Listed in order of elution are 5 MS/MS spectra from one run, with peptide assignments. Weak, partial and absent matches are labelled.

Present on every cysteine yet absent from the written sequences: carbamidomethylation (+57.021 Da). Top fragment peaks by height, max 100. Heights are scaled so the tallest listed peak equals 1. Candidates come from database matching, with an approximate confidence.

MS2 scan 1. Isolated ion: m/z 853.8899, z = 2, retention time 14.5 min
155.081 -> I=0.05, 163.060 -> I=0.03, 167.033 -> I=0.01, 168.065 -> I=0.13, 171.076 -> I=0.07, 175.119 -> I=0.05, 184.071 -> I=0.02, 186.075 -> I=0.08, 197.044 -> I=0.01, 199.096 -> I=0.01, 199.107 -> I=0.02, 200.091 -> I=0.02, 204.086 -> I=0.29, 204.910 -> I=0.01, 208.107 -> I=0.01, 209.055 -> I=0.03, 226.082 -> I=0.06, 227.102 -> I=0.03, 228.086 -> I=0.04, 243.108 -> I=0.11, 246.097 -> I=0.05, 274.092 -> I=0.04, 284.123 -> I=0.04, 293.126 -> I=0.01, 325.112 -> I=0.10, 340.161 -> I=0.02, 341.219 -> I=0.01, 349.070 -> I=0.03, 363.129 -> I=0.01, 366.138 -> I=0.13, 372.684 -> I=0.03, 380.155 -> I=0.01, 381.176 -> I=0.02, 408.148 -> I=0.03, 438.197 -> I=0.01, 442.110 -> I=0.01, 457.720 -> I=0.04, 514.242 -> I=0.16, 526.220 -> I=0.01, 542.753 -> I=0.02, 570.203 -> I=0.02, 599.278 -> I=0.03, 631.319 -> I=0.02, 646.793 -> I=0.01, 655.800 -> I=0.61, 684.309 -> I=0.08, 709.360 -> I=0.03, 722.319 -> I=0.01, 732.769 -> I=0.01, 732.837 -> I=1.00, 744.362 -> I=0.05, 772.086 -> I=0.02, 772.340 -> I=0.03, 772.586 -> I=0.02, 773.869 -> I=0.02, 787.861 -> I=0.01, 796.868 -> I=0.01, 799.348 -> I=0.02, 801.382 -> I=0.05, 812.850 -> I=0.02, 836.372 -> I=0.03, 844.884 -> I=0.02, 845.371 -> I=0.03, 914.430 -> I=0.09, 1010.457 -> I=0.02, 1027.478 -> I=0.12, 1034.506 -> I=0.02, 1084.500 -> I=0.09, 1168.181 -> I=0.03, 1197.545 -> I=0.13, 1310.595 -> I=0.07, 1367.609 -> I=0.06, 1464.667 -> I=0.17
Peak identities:
mz,ion
175.119,y1
631.319,y7
744.362,y8
801.382,y9
914.430,y10
457.720,y10^2+
1027.478,y11
514.242,y11^2+
1084.500,y12
542.753,y12^2+
1197.545,y13
599.278,y13^2+
1310.595,y14
655.800,y14^2+
1367.609,y15
684.309,y15^2+
1464.667,y16
732.837,y16^2+
796.868,y17^2+
243.108,b2
340.161,b3
1010.457,y11-NH3
646.793,y14-H2O^2+
787.861,y17-H2O^2+
226.082,b2-NH3
380.155,b4-NH3
844.884,precursor-H2O^2+
845.371,precursor-NH3^2+
155.081,internal PG
171.076,internal GP(ox)
199.107,internal P(ox)P(ox)-CO
227.102,internal P(ox)P(ox)
284.123,internal GP(ox)P(ox)
381.176,internal PGP(ox)P(ox)
438.197,internal PGP(ox)P(ox)G
Best candidate: NQPGP(ox)P(ox)GP(ox)P(ox)GP(ox)P(ox)GSAGAR
Confidence in the match: moderate, 75%
Alternatives: none of these (very weak, 25%)

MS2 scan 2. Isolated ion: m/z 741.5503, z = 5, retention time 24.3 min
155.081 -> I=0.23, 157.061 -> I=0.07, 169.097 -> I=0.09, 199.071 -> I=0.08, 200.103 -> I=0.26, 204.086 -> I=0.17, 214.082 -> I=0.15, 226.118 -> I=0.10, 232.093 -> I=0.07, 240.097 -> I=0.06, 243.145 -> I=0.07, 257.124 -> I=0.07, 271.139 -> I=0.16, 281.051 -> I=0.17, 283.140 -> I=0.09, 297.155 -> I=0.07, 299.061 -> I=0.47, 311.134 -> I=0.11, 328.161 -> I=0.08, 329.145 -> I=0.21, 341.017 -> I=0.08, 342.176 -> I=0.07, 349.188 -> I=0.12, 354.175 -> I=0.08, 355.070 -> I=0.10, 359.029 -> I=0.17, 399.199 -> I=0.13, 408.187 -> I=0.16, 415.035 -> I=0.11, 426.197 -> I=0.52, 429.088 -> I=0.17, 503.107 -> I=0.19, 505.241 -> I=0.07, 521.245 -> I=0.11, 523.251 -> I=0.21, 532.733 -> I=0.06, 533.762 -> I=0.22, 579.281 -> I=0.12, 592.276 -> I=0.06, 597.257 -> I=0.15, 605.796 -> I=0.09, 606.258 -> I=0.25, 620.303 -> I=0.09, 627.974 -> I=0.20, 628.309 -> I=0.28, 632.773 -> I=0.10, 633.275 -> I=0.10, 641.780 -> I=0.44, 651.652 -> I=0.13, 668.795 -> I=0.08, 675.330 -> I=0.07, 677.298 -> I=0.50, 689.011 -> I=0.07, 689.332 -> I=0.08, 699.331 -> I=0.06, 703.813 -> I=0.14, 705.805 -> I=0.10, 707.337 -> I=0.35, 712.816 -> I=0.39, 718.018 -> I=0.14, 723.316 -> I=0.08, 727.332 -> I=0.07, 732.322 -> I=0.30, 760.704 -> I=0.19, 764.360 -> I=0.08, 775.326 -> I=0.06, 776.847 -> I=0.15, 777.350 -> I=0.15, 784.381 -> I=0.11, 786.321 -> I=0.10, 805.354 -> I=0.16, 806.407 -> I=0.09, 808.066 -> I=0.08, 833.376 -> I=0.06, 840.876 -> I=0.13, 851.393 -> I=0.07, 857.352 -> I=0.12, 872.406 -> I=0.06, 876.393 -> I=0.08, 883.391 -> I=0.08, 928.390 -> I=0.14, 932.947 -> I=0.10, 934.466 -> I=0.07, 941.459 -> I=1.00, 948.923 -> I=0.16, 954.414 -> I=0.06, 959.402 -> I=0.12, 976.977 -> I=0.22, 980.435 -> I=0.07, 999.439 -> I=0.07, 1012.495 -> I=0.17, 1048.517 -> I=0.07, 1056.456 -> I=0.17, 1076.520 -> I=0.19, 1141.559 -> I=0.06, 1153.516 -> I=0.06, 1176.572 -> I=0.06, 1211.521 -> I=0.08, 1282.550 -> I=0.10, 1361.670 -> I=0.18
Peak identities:
mz,ion
349.188,y3
579.281,y5
354.175,y6^2+
806.407,y7
934.466,y9
1361.670,y14
941.459,y19^2+
627.974,y19^3+
976.977,y20^2+
651.652,y20^3+
1012.495,y21^2+
675.330,y21^3+
1076.520,y23^2+
718.018,y23^3+
760.704,y25^3+
784.381,y26^3+
808.066,y27^3+
232.093,b3
329.145,b4
426.197,b5
523.251,b6
620.303,b7
707.337,b8
764.360,b9
851.393,b10
1211.521,b14
1282.550,b15
932.947,y19-NH3^2+
157.061,b2-H2O
214.082,b3-H2O
311.134,b4-H2O
408.187,b5-H2O
505.241,b6-H2O
689.332,b8-H2O
833.376,b10-H2O
200.103,internal AAG
257.124,internal AGAG
271.139,internal AAAG
521.245,internal PASQH
628.309,y19^3+ 13C
Best candidate: SSGPPPPSGSSGSEAAAGAGAAAPASQHPATGTGAVQTEAMK
Confidence in the match: strong, 90%
Mass error: -0.8 ppm; Share of listed intensity explained: 45%

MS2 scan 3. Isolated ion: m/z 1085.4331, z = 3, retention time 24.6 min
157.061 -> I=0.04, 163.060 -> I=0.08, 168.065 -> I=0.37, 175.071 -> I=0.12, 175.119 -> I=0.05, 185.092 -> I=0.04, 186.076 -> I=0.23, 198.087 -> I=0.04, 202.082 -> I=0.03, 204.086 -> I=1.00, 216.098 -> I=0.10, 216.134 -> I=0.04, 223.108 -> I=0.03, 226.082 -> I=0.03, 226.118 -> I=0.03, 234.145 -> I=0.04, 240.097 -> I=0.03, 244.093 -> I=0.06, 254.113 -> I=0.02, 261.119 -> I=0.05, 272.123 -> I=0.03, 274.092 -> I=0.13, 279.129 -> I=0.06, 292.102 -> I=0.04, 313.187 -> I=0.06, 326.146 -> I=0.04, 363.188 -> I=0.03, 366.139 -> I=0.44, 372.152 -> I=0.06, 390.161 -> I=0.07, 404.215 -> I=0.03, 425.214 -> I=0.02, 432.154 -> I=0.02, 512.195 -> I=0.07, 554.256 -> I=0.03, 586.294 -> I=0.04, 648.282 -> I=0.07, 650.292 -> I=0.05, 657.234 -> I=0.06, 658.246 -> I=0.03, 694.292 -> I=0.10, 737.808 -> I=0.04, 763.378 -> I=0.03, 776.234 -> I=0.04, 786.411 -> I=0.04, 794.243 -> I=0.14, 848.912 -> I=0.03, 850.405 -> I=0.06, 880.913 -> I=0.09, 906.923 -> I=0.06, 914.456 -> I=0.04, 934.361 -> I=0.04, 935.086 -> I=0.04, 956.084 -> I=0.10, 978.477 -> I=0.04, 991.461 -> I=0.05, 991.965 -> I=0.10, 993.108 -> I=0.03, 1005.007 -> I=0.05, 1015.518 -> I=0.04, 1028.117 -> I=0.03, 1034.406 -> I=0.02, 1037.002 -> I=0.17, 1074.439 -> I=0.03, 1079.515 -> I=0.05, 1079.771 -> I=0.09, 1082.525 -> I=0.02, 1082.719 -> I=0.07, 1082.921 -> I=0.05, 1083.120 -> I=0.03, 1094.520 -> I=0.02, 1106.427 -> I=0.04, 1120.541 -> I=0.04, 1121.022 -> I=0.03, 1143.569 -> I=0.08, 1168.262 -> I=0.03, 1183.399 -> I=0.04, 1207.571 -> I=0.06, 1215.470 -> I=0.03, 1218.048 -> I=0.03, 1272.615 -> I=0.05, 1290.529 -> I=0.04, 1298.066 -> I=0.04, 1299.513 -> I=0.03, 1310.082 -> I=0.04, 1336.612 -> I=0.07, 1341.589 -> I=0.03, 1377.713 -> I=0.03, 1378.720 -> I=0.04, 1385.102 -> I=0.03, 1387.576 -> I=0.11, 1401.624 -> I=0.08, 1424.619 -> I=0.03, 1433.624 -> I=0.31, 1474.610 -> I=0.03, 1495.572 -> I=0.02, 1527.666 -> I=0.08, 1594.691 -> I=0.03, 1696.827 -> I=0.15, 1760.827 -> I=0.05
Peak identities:
mz,ion
234.145,y2
363.188,y3
1290.529,y13
1387.576,y14
694.292,y14^2+
1474.610,y15
737.808,y15^2+
1215.470,b11
934.361,b17^2+
216.134,y2-H2O
Best candidate: GYN(deam)HGQGSYSYSNSYNSPGGGGGSDYNYESK
Confidence in the match: weak, 45%
Alternatives: GYNHGQ(deam)GSYSYSNSYNSPGGGGGSDYNYESK (very weak, 5%); none of these (weak, 50%)
The site of the modification is ambiguous.

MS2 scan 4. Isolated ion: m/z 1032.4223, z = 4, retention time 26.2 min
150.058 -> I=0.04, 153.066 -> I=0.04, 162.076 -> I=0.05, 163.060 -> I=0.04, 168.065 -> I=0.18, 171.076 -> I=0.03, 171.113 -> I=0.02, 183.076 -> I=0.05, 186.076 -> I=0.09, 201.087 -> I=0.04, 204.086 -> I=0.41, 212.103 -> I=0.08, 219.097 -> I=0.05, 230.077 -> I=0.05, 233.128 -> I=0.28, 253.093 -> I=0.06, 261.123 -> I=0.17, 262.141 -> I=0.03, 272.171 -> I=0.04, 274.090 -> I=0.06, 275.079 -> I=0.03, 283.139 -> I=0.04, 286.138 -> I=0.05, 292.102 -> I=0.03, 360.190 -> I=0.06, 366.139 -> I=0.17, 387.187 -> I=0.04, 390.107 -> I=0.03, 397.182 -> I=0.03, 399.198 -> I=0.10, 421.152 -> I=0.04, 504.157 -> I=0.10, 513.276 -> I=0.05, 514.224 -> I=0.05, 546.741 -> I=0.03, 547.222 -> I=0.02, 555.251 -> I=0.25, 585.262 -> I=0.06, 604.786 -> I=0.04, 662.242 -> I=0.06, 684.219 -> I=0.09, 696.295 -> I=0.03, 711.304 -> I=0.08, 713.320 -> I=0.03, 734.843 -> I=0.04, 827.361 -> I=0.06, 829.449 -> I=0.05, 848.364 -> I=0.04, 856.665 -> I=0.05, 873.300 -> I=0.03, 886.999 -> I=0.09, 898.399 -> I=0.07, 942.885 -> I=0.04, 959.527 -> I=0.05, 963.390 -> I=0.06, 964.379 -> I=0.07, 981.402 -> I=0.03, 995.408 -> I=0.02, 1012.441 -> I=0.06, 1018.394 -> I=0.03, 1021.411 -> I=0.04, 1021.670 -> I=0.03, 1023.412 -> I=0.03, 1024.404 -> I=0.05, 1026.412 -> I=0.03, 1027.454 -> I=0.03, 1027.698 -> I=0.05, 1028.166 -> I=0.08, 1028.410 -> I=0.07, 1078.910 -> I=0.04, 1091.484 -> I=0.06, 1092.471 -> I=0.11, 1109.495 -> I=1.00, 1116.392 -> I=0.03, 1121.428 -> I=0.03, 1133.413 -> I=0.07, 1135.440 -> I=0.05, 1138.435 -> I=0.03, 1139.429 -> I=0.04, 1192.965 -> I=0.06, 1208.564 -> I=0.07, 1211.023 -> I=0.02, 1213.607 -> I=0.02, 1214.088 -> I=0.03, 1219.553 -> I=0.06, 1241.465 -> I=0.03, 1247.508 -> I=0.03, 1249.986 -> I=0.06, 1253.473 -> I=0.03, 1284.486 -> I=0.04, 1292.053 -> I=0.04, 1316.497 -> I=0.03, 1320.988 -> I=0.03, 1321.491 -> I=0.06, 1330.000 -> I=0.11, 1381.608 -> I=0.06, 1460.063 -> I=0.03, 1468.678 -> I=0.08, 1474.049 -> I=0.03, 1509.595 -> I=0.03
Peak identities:
mz,ion
262.141,y2
399.198,y3
514.224,y4
585.262,y5
713.320,y6
827.361,y7
898.399,y8
1012.441,y9
1109.495,y10
555.251,y10^2+
1208.564,y11
604.786,y11^2+
1468.678,y13
734.843,y13^2+
1247.508,y32^3+
171.113,b2
286.138,b3
387.187,b4
547.222,b5
662.242,b6
1018.394,b9
1133.413,b10
964.379,b17^2+
1078.910,b19^2+
1135.440,b20^2+
1192.965,b21^2+
1249.986,b22^2+
1330.000,b23^2+
1460.063,b25^2+
1509.595,b26^2+
696.295,y6-NH3
995.408,y9-NH3
1091.484,y10-H2O
1092.471,y10-NH3
546.741,y10-NH3^2+
873.300,b8-NH3
1116.392,b10-NH3
1241.465,b22-NH3^2+
1320.988,b23-H2O^2+
1321.491,b23-NH3^2+
1028.166,precursor-NH3^4+
212.103,internal PN
230.077,internal DN
233.128,internal PY-CO
253.093,internal DH
261.123,internal PY
275.079,internal NC
283.139,internal PNA
360.190,internal PYV
390.107,internal CDN
397.182,internal PNAN
421.152,internal CPY
1028.410,precursor-NH3^4+ 13C
Best candidate: IGDTCDNNQDIDEDGHQNN(deam)LDNCPYVPNANQADHDK
Confidence in the match: weak, 40%
Alternatives: IGDTCDNNQDIDEDGHQN(deam)NLDNCPYVPNANQADHDK (weak, 40%); IGDTCDNNQDIDEDGHQ(deam)NNLDNCPYVPNANQADHDK (very weak, 5%); IGDTCDNNQDIDEDGHQNNLDN(deam)CPYVPNANQADHDK (very weak, 5%)
The site of the modification is ambiguous.

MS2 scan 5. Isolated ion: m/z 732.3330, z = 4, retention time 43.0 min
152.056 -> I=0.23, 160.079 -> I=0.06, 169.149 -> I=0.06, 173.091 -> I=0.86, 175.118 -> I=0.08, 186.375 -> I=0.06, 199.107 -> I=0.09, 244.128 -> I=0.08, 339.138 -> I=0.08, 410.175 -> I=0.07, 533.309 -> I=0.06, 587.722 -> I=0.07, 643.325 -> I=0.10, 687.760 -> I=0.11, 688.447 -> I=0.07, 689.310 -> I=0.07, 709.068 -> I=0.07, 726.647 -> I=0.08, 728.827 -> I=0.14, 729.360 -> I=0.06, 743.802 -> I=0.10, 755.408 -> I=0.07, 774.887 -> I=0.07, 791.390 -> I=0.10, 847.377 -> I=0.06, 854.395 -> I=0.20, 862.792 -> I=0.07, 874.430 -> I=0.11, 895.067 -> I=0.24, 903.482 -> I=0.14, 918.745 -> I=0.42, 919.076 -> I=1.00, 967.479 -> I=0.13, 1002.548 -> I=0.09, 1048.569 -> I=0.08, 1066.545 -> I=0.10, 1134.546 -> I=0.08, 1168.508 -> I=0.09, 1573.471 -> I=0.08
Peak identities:
mz,ion
175.118,y1
854.395,y6
967.479,y7
1066.545,y8
791.390,y13^2+
895.067,y24^3+
918.745,y25^3+
173.091,b2
244.128,b3
643.325,y5-CH4SO
689.310,y5-H2O
903.482,y7-CH4SO
1002.548,y8-CH4SO
199.107,internal PT
339.138,internal GSGH
919.076,y25^3+ 13C
Best candidate: TAAGSGHPTSCCSAAEIMAVLFFHTM(ox)R
Confidence in the match: strong, 90%
Mass error: -0.0 ppm; Share of listed intensity explained: 66%

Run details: Protein digestion was performed with trypsin. Fragmented using HCD.